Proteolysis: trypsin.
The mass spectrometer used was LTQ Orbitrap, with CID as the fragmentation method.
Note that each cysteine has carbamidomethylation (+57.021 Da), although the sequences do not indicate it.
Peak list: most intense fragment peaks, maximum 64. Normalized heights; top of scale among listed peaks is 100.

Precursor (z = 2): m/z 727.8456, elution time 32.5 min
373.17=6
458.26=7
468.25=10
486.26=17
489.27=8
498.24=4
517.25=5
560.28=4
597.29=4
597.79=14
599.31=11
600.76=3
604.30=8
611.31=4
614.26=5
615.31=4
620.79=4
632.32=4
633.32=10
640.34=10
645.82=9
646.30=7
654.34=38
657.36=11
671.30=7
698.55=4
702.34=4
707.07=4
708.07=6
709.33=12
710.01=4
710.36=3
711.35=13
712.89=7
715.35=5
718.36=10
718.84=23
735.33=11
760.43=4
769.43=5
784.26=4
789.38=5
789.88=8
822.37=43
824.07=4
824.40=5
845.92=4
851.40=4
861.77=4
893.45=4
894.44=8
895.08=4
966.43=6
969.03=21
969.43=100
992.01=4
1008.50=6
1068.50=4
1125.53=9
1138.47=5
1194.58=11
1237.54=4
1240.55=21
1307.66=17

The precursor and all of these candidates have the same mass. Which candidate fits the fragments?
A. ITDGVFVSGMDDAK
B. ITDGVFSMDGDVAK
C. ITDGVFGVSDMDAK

ITDGVFSMDGDVAK, listed as B. Matched b and y ions by option: 10 for A, 16 for B and 10 for C.

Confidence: near certain
Peak assignments: y(5) 489.27, y(6) 604.30, y(7) 735.33, y(8) 822.37, y(9) 969.43, y(10) 1068.50, y(11) 1125.53, y(12) 1240.55, y(12)++ 620.79, y(13)++ 671.30, b(5) 486.26, b(6) 633.32, b(8) 851.40, b(9) 966.43, b(11) 1138.47, b(12) 1237.54, b(5)-H2O 468.25, b(6)-H2O 615.31, b(7)-H2O 702.34, a(5) 458.26, prec-H2O++ 718.84, internal TDGV 373.17